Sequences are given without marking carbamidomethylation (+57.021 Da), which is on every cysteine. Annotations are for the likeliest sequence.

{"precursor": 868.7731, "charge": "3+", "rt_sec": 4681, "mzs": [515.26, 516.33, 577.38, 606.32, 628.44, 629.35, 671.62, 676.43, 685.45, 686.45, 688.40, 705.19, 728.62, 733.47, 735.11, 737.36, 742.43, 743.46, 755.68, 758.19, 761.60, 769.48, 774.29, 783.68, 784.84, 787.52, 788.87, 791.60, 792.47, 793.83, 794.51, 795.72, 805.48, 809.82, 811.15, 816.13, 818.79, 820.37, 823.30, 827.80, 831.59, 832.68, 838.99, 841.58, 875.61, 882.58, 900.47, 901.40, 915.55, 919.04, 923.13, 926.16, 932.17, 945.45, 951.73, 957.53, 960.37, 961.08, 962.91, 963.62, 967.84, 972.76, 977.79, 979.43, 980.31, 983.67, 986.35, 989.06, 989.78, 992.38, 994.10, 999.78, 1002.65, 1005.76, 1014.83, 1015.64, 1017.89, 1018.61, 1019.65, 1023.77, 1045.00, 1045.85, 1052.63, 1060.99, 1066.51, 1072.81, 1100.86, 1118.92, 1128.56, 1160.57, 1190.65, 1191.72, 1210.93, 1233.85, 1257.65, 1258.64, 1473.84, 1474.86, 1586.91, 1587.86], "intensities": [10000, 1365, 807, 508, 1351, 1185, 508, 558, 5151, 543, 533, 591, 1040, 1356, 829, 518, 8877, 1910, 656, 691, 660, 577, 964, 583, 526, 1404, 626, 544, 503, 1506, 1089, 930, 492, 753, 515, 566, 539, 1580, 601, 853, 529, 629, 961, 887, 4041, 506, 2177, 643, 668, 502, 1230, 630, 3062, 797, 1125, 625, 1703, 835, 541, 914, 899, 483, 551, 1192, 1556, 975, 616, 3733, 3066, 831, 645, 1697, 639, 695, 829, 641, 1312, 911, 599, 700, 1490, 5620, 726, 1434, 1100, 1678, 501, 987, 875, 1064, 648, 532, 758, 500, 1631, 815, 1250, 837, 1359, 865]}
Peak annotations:
| m/z | ion |
|---|---|
| 515.26 | y5 |
| 516.33 | y5 M+1 |
| 628.44 | y6 |
| 685.45 | y7 |
| 686.45 | y7 M+1 |
| 688.40 | b7 |
| 728.62 | b14-H2O 2+ |
| 737.36 | b14 2+ |
| 742.43 | y8 |
| 743.46 | y8 M+1 |
| 769.48 | b8-H2O |
| 787.52 | b8 |
| 793.83 | b15 2+ |
| 875.61 | b16 2+ |
| 882.58 | b9-H2O |
| 900.47 | b9 |
| 901.40 | b9 M+1 |
| 923.13 | b17-H2O 2+ |
| 932.17 | b17 2+ |
| 951.73 | b18-H2O 2+ |
| 980.31 | b19-H2O 2+ |
| 989.06 | b19 2+ |
| 1018.61 | y10 |
| 1019.65 | y10 M+1 |
| 1023.77 | y19 2+ |
| 1045.85 | b20 2+ |
| 1128.56 | b11 |
| 1160.57 | y22 2+ |
| 1210.93 | y23 2+ |
| 1257.65 | b12 |
| 1258.64 | b12 M+1 |
| 1473.84 | b14 |
| 1474.86 | b14 M+1 |
| 1586.91 | b15 |
| 1587.86 | b15 M+1 |
Assignment: LATGESEVLDLESELYLGGLPEGGR, 99%
Mass error: +0.3 ppm
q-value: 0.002
Observed mass: 2603.297 Da
Peptide ends: one end was not made by the enzyme
Order not shown by the fragments: L1-A2, G4-S6, D10-L11, S13-E14, P21-R25

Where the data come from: Species listed for the study: Mus musculus and Rattus norvegicus. Experimental condition: material: brain membrane fraction; treatment: affinity purification with anti-NRX1-3; method: Orbitrap Elite, CID top10. Cleaved with trypsin. Fragmentation was done with CID. The fragment scans are low resolution (about ±0.5 m/z).